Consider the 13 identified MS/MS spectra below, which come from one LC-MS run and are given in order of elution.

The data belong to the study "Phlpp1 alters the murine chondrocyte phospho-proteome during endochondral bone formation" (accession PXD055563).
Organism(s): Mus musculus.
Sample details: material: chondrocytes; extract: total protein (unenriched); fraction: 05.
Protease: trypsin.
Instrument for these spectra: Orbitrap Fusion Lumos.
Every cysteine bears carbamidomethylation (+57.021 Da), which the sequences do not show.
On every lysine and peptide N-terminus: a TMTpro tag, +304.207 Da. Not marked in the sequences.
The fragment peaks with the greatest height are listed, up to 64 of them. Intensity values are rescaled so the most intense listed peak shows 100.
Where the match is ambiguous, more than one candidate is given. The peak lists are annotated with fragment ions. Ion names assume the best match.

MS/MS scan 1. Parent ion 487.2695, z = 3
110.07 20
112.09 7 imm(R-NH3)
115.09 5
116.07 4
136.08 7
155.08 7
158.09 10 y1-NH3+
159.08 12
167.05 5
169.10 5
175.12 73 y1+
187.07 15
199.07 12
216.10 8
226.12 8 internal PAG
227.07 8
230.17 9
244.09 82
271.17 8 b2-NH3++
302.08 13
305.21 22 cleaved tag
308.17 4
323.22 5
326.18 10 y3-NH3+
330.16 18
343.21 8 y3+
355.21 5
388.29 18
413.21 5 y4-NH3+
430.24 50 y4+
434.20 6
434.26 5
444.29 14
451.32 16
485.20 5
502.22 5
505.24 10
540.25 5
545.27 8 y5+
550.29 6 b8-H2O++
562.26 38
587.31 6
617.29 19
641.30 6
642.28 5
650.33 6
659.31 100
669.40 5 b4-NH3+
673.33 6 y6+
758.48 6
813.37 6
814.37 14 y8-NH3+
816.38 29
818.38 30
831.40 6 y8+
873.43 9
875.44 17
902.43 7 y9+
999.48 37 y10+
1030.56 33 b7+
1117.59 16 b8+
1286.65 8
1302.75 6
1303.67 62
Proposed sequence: RPAGTQDSPAR - 0.99
Modified residues: only the fixed ones
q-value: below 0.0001

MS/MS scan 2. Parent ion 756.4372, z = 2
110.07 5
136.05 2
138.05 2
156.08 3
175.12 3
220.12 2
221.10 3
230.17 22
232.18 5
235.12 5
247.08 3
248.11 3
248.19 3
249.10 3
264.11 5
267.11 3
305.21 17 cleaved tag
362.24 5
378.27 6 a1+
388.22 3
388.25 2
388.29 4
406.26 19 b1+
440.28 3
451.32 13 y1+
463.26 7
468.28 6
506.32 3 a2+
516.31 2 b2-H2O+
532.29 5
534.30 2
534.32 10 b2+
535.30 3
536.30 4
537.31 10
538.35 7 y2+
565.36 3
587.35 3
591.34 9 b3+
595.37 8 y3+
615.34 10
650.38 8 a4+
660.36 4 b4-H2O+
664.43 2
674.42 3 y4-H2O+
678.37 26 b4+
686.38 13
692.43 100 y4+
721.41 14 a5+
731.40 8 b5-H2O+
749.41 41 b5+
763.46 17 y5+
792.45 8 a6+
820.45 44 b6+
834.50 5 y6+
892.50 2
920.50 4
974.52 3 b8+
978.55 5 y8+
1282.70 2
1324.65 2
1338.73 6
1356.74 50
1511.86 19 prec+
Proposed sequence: TQGSAAPGSK - 0.99
Modified residues: only the fixed ones
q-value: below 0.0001

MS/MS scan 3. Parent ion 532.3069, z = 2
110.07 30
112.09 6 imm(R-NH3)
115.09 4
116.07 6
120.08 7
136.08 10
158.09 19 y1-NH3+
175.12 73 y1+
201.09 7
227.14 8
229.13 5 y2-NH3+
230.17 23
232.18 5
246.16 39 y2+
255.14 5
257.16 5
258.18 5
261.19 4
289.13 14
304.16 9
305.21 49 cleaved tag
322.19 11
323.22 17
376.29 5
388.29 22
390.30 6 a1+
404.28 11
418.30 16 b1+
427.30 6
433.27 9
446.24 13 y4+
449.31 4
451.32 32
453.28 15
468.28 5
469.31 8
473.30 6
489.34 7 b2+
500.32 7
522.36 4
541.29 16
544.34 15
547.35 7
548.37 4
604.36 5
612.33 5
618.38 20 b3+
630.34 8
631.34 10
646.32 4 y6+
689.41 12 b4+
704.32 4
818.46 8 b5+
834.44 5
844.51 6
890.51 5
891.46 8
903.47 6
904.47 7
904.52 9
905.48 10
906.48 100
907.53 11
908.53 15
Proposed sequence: LAEAEAR - 0.95
Modified residues: only the fixed ones
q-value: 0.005

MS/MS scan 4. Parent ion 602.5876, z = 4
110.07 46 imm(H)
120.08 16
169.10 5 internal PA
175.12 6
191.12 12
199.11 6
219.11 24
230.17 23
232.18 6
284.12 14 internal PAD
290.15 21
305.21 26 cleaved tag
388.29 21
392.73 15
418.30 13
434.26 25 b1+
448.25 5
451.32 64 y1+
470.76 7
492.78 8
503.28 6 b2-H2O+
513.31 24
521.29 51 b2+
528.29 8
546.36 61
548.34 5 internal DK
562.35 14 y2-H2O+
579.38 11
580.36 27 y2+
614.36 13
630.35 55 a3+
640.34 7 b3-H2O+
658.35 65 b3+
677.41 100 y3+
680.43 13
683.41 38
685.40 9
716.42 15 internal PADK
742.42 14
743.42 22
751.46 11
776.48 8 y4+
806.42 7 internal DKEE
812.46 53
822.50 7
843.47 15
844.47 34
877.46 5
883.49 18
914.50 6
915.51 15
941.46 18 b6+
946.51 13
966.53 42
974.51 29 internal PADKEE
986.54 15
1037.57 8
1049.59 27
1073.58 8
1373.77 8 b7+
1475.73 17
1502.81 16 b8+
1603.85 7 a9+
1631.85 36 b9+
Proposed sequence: ESHPADKEEVPEK - 0.99
Modified residues: only the fixed ones
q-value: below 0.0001

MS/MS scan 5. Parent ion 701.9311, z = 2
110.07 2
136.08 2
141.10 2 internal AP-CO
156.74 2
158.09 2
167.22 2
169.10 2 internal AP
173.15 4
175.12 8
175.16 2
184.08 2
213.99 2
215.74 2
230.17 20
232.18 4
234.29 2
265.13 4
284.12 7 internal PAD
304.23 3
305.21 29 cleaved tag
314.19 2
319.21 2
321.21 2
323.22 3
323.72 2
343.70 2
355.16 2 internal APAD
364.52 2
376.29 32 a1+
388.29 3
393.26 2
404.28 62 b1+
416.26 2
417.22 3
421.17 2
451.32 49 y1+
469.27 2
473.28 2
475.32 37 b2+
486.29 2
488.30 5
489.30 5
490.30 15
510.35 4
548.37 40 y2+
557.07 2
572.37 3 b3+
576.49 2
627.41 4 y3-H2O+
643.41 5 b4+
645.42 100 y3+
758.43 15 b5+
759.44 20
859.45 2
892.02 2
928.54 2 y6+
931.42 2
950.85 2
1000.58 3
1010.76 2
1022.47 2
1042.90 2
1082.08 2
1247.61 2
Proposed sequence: VAPADPPK - 0.99
Modified residues: only the fixed ones
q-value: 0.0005

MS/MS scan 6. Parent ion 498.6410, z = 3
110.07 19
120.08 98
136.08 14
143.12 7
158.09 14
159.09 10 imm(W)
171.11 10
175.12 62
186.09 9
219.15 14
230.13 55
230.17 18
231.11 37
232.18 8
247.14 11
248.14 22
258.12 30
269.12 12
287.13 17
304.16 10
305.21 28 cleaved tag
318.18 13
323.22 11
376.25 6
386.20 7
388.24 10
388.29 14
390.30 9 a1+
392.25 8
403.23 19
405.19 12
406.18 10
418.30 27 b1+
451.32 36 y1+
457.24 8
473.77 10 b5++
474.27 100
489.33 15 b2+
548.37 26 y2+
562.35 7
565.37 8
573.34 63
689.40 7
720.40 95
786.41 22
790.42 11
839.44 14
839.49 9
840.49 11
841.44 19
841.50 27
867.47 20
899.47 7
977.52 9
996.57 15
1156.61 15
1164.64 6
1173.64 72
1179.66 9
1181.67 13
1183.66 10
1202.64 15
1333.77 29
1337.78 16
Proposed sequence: LAWRDPK - 0.90
Modified residues: only the fixed ones
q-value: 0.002

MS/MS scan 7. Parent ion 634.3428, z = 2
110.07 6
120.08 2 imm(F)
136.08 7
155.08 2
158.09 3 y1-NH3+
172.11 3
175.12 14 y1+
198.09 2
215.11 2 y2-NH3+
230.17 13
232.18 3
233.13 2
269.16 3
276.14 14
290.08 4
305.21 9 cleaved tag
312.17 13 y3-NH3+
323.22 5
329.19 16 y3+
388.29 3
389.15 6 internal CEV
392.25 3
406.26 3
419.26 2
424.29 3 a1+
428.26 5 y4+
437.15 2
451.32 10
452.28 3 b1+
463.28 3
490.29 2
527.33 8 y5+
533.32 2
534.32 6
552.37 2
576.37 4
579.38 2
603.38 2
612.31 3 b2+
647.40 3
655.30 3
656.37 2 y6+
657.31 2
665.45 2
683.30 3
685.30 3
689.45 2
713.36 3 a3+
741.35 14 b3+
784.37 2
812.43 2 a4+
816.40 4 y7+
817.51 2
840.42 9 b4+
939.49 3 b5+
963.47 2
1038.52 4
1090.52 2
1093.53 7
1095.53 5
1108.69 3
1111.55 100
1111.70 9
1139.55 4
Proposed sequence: FCEVVPGR - 0.99
Modified residues: only the fixed ones
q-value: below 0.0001

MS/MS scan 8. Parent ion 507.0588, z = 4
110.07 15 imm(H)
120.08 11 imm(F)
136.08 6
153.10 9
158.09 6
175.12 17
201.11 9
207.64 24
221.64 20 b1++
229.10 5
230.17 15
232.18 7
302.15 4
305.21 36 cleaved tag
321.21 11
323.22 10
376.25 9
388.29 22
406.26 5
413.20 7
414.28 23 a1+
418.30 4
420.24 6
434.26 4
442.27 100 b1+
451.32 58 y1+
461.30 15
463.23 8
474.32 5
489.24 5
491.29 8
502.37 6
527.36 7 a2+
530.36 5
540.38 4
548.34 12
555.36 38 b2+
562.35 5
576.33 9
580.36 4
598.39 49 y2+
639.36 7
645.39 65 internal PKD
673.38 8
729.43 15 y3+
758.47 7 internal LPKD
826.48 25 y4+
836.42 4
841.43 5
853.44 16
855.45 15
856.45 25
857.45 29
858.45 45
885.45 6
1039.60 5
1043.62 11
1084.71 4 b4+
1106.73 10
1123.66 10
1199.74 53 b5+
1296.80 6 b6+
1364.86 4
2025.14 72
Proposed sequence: HLPKDPMFK - 0.99
Modified residues: only the fixed ones
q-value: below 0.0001

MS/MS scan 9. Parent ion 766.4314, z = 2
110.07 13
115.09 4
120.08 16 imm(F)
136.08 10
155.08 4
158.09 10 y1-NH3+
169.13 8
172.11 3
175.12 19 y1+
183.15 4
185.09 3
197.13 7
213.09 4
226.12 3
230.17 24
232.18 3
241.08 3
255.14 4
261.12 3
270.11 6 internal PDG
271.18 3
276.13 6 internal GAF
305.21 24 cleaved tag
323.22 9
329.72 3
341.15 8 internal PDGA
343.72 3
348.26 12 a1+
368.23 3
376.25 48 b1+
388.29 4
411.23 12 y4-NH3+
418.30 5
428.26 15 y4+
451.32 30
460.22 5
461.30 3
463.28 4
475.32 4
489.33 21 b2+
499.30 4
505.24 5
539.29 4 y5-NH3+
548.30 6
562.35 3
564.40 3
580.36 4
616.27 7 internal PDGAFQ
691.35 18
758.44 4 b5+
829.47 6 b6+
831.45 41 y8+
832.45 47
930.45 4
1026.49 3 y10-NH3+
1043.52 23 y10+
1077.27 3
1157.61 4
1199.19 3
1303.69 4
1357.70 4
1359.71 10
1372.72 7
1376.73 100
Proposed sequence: ALPDGAFQPVGR - 0.99
Modified residues: only the fixed ones
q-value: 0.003

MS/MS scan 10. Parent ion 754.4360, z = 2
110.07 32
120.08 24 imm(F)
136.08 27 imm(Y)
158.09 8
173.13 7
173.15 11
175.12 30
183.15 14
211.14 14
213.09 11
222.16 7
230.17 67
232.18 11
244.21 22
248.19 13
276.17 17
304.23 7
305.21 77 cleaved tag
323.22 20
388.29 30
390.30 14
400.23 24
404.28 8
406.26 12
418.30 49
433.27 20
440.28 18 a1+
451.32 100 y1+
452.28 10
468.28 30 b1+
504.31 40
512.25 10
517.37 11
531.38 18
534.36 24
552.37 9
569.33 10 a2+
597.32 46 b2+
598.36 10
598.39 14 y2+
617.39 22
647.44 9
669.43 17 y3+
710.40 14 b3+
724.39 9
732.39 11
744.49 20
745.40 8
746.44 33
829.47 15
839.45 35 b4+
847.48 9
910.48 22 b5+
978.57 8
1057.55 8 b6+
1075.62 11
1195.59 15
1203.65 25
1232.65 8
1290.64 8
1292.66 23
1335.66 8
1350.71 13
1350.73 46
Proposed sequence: YELEAFK - 0.99
Modified residues: only the fixed ones
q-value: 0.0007

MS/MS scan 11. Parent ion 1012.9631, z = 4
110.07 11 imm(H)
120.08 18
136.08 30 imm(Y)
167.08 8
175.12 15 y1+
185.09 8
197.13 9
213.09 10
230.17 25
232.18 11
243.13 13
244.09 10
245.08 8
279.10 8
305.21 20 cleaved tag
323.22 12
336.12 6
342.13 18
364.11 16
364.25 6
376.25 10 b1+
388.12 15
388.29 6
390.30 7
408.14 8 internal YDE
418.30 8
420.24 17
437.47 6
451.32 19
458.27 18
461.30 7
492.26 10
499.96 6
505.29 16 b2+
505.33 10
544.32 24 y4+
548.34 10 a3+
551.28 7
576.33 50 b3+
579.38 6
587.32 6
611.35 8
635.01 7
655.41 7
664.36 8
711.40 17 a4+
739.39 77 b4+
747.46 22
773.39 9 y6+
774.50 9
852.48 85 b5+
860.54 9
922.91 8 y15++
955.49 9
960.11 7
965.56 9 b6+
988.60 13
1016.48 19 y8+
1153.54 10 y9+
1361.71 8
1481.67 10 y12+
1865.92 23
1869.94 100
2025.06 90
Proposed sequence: AEAYLIEEM[Oxidation]YDEAIQDYEAAQEHNENDQQIR - 0.90
Modified residues: oxidation on M9
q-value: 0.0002

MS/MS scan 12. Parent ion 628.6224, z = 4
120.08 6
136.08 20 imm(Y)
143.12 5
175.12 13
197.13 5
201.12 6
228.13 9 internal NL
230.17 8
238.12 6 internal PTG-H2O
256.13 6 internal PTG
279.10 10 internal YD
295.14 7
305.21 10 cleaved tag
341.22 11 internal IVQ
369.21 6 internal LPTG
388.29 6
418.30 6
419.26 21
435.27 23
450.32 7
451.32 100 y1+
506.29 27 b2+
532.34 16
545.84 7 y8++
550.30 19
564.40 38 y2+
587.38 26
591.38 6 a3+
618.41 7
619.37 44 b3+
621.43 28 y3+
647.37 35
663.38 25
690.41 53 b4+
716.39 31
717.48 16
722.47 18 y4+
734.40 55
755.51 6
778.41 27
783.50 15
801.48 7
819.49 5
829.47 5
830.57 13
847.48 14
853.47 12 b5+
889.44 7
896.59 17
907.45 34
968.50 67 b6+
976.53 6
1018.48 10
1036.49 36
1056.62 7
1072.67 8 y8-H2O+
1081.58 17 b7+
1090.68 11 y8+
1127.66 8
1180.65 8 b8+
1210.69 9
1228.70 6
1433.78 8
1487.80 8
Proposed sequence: SNLAYDIVQLPTGLTGIK - 0.98
Modified residues: only the fixed ones
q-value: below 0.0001
Further peaks fit a co-eluting peptide: NLDSLEEDLDFLR, 3+, precursor 628.33. Ions: y1+ 175.12, y3+ 435.27, b2+ 532.34, y4+ 550.30, b3+ 647.37, y5+ 663.38, b4+ 734.40, y6+ 778.41, b5+ 847.48, y7+ 907.45, b6+ 976.53, y8+ 1036.49

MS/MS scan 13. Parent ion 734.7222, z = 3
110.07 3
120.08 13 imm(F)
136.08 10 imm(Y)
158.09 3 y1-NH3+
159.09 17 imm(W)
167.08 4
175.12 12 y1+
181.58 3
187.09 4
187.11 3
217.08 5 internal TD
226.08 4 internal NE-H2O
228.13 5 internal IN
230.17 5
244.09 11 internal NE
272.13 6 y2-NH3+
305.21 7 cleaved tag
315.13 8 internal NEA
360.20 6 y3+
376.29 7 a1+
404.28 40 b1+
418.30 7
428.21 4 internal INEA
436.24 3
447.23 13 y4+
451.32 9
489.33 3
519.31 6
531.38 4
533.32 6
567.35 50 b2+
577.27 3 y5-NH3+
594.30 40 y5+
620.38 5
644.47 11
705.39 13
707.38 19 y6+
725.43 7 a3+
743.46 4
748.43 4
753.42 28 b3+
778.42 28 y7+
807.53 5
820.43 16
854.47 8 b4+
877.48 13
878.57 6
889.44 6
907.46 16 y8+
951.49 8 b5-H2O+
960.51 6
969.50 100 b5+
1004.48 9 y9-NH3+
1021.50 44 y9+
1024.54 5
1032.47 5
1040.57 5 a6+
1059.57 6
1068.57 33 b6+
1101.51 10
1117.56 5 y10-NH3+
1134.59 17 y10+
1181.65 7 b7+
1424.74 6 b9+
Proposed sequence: VYWTDVINEAIFSANR - 0.99
Modified residues: only the fixed ones
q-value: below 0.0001